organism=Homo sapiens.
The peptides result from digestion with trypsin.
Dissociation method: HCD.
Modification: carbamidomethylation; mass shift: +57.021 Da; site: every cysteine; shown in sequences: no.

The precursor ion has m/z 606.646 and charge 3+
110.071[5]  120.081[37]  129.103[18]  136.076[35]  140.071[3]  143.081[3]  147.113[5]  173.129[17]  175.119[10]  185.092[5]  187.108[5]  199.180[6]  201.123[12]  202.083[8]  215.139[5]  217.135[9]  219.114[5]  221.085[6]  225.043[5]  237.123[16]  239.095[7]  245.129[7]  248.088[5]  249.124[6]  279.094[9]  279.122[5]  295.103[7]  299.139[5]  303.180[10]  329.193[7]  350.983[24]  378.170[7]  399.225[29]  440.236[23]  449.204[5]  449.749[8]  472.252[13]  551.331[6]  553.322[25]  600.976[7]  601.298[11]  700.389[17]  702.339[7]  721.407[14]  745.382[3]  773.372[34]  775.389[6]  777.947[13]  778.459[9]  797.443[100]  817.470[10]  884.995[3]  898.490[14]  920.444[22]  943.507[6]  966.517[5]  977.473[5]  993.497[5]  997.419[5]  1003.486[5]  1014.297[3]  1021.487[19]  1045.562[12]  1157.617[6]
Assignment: AQRMNTAFTPFLHQR
Chance of being right: 99%
Elemental formula: C80H124N26O21S; Share of listed intensity explained: 56%; Observed mass: 1816.916 Da
Annotated peaks: 110.071 (imm H), 120.081 (imm F), 175.119 (y1), 217.135 (int. PF-CO), 219.114 (int. AF), 245.129 (int. PF), 249.124 (int. FT), 303.180 (y2), 399.225 (y6++), 440.236 (y3), 449.749 (y7++), 553.322 (y4), 600.976 (precursor-NH3+++), 601.298 (b5), 700.389 (y5), 702.339 (b6), 745.382 (a7), 773.372 (b7), 797.443 (y6), 898.490 (y7), 920.444 (b8), 993.497 (a9), 1003.486 (b9-H2O), 1021.487 (b9), 1045.562 (y8)